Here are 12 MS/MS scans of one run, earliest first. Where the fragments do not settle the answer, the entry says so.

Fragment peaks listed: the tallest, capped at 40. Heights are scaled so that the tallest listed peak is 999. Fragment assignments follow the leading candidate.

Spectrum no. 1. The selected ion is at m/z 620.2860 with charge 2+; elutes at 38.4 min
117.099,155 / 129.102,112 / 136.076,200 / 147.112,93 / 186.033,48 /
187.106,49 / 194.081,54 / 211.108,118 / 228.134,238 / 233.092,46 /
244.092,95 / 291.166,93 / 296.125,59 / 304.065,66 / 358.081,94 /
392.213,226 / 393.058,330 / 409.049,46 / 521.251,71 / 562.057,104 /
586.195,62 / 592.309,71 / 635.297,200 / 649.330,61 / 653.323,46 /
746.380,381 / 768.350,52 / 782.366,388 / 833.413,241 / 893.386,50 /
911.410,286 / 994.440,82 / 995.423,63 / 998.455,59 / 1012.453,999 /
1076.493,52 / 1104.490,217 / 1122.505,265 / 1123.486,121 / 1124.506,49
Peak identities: {"147.112": "y1 +K", "592.309": "y5", "649.330": "y6 +G", "746.380": "y7 +P", "833.413": "y8 +S", "1076.493": "y10 +N[Deamidated]Q", "129.102": "y1-18", "136.076": "imm. Y"}
Interpretation: YN[Deamidated]QSPGPNAYK
Conf.: 0.98
Other contenders: none found
PTMs: deamidation on N2 | Bonds covered: 6 of 10 | Order not shown by the fragments: N2-Q3, P7-Y10

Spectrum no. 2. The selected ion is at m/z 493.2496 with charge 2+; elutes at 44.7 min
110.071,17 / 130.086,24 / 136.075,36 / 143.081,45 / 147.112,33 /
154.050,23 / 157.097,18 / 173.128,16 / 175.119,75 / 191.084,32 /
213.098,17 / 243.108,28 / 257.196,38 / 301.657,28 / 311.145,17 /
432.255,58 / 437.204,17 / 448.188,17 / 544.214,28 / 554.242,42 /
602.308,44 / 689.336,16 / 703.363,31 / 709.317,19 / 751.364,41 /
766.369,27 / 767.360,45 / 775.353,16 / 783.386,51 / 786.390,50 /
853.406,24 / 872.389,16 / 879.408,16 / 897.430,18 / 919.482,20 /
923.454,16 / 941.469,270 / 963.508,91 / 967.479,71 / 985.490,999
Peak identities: {"175.119": "y1 +R", "432.255": "y4 +SGL", "783.386": "y7 +TLD[Cation:Na]", "554.242": "b5", "766.369": "y7-17", "985.490": "parent"}
Interpretation: TTTLDSGLR with a sodium ion in place of a proton (+21.982 Da); the site is not settled
Conf.: 0.40
Other contenders: none found

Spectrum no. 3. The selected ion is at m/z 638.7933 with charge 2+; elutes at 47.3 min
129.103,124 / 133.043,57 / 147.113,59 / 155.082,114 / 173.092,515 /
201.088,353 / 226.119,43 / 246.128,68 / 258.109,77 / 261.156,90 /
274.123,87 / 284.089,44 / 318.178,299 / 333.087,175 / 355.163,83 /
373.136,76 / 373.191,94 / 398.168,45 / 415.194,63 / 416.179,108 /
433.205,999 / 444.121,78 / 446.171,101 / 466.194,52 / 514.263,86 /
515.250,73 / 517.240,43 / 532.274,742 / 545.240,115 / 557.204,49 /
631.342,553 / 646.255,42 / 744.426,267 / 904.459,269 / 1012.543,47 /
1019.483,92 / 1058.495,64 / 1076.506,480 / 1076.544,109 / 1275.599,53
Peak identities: {"147.113": "y1 +K", "261.156": "y2 +N", "318.178": "y3 +G", "433.205": "y4 +N[Deamidated]", "532.274": "y5 +V", "631.342": "y6 +V", "744.426": "y7 +L", "904.459": "y8 +C[Carbamidomethyl]", "1019.483": "y9 +D", "1076.506": "y10 +G", "201.088": "b2 +AE", "258.109": "b3 +G", "373.136": "b4 +D", "646.255": "b6 +C[Carbamidomethyl]L", "129.103": "y1-18", "415.194": "y4-18", "416.179": "y4-17", "515.250": "y5-17", "1058.495": "y10-18", "173.092": "a2", "246.128": "internal C[Carbamidomethyl]L-28", "274.123": "internal C[Carbamidomethyl]L", "333.087": "internal GDC[Carbamidomethyl]", "373.191": "internal C[Carbamidomethyl]LV", "446.171": "internal GDC[Carbamidomethyl]L", "133.043": "imm. C(cam)"}
Interpretation: AEGDC[Carbamidomethyl]LVVN[Deamidated]GNK
Conf.: 0.99
Other contenders: none found
PTMs: carbamidomethylation on C5 and deamidation on N9 | Bonds covered: 10 of 11 | Order not shown by the fragments: A1-E2

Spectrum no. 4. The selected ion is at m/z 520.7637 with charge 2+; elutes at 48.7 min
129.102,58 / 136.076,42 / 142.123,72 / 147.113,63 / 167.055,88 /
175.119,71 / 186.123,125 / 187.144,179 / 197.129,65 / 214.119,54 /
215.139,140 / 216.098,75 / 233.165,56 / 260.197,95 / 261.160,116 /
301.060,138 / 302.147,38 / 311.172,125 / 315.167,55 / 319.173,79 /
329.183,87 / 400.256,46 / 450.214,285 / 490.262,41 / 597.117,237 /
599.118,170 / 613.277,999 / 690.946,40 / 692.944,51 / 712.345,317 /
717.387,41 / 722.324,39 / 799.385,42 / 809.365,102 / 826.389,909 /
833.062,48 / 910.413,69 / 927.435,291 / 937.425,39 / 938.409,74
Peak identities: {"175.119": "y1 +R", "319.173": "y3 +SG", "450.214": "y4 +M", "613.277": "y5 +Y", "712.345": "y6 +V", "826.389": "y7 +N", "927.435": "y8 +T", "215.139": "b2 +LT", "329.183": "b3 +N", "302.147": "y3-17", "809.365": "y7-17", "910.413": "y8-17", "197.129": "b2-18", "311.172": "b3-18", "187.144": "a2", "186.123": "internal NV-28", "214.119": "internal NV", "216.098": "internal TN", "315.167": "internal TNV", "136.076": "imm. Y"}
Interpretation: LTNVYMSGR
Conf.: 0.75
Other contenders: none found

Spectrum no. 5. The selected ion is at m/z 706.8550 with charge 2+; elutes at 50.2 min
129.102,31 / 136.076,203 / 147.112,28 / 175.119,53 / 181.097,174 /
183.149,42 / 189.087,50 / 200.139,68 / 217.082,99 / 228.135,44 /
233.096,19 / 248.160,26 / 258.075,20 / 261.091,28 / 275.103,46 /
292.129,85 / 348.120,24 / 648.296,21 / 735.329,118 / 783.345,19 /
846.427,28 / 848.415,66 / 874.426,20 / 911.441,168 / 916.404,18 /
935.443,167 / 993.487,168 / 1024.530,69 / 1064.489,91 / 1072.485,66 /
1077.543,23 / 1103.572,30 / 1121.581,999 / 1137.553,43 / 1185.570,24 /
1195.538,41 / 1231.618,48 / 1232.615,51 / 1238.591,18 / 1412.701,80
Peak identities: {"147.112": "y1 +K", "248.160": "y2 +T", "911.441": "y8", "1024.530": "y9 +I", "1121.581": "y10 +P", "292.129": "b2 +YQ", "129.102": "y1-18", "1103.572": "y10-18", "1231.618": "y11-18", "1232.615": "y11-17", "275.103": "b2-17", "1412.701": "parent", "136.076": "imm. Y"}
Interpretation: YQPISEQPTVTK with a sodium ion in place of a proton (+21.982 Da) (unlocalised)
Conf.: 0.40
Other contenders: none found

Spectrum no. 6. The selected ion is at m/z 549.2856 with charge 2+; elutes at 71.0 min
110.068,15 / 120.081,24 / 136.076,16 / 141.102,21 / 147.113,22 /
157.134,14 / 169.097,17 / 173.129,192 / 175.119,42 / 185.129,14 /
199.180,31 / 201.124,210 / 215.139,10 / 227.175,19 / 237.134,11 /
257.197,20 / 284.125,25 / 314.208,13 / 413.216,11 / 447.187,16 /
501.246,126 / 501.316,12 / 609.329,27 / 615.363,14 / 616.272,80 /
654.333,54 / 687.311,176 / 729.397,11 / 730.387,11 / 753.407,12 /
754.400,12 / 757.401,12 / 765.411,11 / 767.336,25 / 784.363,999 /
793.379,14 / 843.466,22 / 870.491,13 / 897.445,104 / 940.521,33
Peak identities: nothing assigned
Interpretation: none found

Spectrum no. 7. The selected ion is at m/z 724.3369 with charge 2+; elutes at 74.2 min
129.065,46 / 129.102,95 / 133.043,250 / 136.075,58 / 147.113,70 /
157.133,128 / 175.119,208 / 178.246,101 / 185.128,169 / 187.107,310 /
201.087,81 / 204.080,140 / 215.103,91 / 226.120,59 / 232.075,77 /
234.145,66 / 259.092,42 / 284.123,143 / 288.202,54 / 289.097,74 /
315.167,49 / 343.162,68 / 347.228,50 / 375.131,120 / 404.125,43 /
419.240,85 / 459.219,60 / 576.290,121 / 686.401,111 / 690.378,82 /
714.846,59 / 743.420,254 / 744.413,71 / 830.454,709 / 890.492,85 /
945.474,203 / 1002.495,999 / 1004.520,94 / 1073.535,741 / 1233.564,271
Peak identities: {"288.202": "y2 +VR[Methyl]", "419.240": "y3 +M", "686.401": "y6 +GPL", "743.420": "y7 +G", "830.454": "y8 +S", "945.474": "y9 +D", "1002.495": "y10 +G", "1073.535": "y11 +A", "1233.564": "y12 +C[Carbamidomethyl]", "215.103": "b2 +DV", "375.131": "b3 +C[Carbamidomethyl]", "187.107": "a2", "129.065": "internal AG", "204.080": "internal C[Carbamidomethyl]A-28", "232.075": "internal C[Carbamidomethyl]A", "289.097": "internal C[Carbamidomethyl]AG", "133.043": "imm. C(cam)"}
Interpretation: DVC[Carbamidomethyl]AGDSGGPLMVR[Methyl]
Conf.: 0.40
Other contenders: none found

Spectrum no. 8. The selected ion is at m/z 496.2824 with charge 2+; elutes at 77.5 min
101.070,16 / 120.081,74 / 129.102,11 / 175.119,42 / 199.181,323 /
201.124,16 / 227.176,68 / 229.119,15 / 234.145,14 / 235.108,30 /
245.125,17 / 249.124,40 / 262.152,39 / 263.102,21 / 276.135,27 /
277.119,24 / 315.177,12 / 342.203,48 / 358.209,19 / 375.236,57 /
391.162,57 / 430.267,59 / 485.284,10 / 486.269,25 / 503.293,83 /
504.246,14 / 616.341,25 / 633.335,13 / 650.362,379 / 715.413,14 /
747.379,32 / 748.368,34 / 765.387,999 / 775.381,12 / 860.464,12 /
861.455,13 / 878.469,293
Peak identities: {"175.119": "y1 +R", "262.152": "y2 +S", "375.236": "y3 +I", "503.293": "y4 +Q", "650.362": "y5 +F", "765.387": "y6 +D", "878.469": "y7 +L", "227.176": "b2 +LL", "342.203": "b3 +D", "245.125": "y2-17", "358.209": "y3-17", "485.284": "y4-18", "486.269": "y4-17", "633.335": "y5-17", "747.379": "y6-18", "748.368": "y6-17", "860.464": "y7-18", "861.455": "y7-17", "199.181": "a2", "201.124": "internal IS", "229.119": "internal LD", "235.108": "internal DF-28", "263.102": "internal DF", "276.135": "internal FQ", "391.162": "internal DFQ", "504.246": "internal LDFQ", "101.070": "imm. Q", "120.081": "imm. F"}
Interpretation: LLDFQISR
Conf.: 0.99
Other contenders: none found
PTMs: none | Bonds covered: 7 of 7 | Order not shown by the fragments: none

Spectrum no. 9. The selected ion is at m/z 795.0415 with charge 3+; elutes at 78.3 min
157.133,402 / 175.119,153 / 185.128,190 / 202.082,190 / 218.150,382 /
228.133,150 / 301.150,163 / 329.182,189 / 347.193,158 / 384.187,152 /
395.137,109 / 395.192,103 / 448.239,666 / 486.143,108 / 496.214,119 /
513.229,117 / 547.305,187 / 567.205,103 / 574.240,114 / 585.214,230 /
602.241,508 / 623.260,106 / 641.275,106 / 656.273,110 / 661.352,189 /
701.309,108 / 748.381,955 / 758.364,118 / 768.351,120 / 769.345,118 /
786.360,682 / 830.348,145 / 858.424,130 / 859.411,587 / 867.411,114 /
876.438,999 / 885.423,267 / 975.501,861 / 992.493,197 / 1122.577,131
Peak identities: {"218.150": "y2 +AK", "347.193": "y3 +E", "448.239": "y4 +T", "547.305": "y5 +V", "661.352": "y6 +N", "748.381": "y7 +S", "876.438": "y8 +Q", "975.501": "y9 +V", "1122.577": "y10 +F", "185.128": "b2 +AI", "786.360": "b8", "885.423": "b9 +V", "329.182": "y3-18", "858.424": "y8-18", "859.411": "y8-17", "768.351": "b8-18", "769.345": "b8-17", "867.411": "b9-18", "157.133": "a2", "758.364": "a8", "202.082": "internal SN", "228.133": "internal VQ", "301.150": "internal SNV", "395.137": "internal C[Carbamidomethyl]SF"}
Interpretation: AIN[Deamidated]GESNVVEC[Carbamidomethyl]SFVQSNVTEAK
Conf.: 0.80
Other contenders: AINGESN[Deamidated]VVEC[Carbamidomethyl]SFVQSNVTEAK 0.10

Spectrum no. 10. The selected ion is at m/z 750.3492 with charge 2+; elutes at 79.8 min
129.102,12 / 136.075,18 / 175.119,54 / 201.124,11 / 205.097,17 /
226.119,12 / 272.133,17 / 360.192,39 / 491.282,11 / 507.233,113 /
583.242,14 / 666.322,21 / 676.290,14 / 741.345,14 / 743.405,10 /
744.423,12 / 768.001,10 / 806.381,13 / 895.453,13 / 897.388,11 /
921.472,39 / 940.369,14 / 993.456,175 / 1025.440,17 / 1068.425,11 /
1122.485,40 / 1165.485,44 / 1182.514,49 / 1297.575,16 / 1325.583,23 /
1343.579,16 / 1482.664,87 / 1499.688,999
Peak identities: {"175.119": "y1 +R", "507.233": "y4 +SMN", "806.381": "y7 +AID", "1182.514": "y10 +PQE[Cation:Na]", "205.097": "b2 +FG", "993.456": "b9", "1325.583": "b12 +SMN", "272.133": "y2-17", "940.369": "y8-17", "1165.485": "y10-17", "583.242": "y10-17^2", "1297.575": "a12", "741.345": "parent-18^2", "1499.688": "parent", "676.290": "internal PQE[Cation:Na]AID"}
Interpretation: FGIPQEAIDSMNR with a sodium ion in place of a proton (+21.982 Da) (unlocalised)
Conf.: 0.40
Other contenders: none found

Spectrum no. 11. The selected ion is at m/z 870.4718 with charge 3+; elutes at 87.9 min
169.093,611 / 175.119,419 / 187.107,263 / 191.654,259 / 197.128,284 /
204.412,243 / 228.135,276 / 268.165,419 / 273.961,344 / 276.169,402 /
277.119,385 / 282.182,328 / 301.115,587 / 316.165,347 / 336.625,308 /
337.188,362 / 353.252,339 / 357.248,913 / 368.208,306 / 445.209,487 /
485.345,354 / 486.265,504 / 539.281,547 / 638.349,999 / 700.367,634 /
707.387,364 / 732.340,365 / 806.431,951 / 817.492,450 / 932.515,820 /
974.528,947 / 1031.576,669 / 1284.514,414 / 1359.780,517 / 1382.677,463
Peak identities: {"357.248": "y3 +PIK", "485.345": "y4 +K", "817.492": "y7 +GQF", "932.515": "y8 +N[Deamidated]", "1031.576": "y9 +V", "1359.780": "y13", "197.128": "b2 +VP", "268.165": "b3 +A", "638.349": "b6 +LEQ", "806.431": "b8 +PA", "974.528": "b10 +PA", "276.169": "internal FK", "277.119": "internal FE", "282.182": "internal PAL", "301.115": "internal N[Deamidated]GQ", "316.165": "internal PAF", "337.188": "internal PAPA", "445.209": "internal PAFE", "539.281": "internal PALEQ"}
Interpretation: VPALEQPAPAFEGTAVVN[Deamidated]GQFKPIK
Conf.: 0.90
Other contenders: none found
PTMs: deamidation on N18 | Bonds covered: 11 of 24 | Order not shown by the fragments: V1-P2, L4-Q6, P7-A8, P9-A10, F11-E12, G13-V16, G19-F21, P23-K25

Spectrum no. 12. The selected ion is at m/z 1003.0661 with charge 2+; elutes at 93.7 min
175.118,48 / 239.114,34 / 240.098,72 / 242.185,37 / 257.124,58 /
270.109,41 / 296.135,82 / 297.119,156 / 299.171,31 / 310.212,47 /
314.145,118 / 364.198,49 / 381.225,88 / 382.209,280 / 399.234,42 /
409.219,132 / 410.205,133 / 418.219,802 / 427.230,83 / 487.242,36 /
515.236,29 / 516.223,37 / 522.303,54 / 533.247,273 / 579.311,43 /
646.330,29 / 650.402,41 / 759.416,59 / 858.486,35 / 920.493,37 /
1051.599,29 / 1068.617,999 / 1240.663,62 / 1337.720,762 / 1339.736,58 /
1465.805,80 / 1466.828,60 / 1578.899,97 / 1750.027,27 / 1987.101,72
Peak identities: {"175.118": "y1 +R", "418.219": "y3 +GW", "533.247": "y4 +N[Deamidated]", "646.330": "y5 +L", "759.416": "y6 +L", "858.486": "y7 +V", "1068.617": "y9 +PI", "1240.663": "y11 +GD", "1337.720": "y12 +P", "1465.805": "y13 +K", "1578.899": "y14 +I", "257.124": "b2 +QQ", "314.145": "b3 +G", "427.230": "b4 +I", "515.236": "y4-18", "516.223": "y4-17", "1051.599": "y9-17", "239.114": "b2-18", "240.098": "b2-17", "296.135": "b3-18", "297.119": "b3-17", "409.219": "b4-18", "410.205": "b4-17", "522.303": "b5-18", "650.402": "b6-18", "399.234": "a4", "242.185": "internal IK", "270.109": "internal PGD", "299.171": "internal QGI", "310.212": "internal PIV", "579.311": "internal PGDPIV"}
Interpretation: QQGIIKPGDPIVLLN[Deamidated]GWR
Conf.: 0.99
Other contenders: none found
PTMs: deamidation on N15 | Bonds covered: 13 of 17 | Order not shown by the fragments: G8-D9, P10-I11, G16-W17

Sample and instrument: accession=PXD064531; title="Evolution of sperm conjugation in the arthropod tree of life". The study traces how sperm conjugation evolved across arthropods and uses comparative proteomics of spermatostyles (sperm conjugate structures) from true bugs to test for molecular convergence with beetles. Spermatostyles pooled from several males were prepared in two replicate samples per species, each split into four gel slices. Sample details: organism: Cuerna striata; material: spermatostyles (pooled from several males); extract: SDS-PAGE gel slice, in-gel tryptic digest; fraction: gel slice 3. The peptides come from proteins digested with trypsin. Source instrument: Orbitrap Fusion Lumos.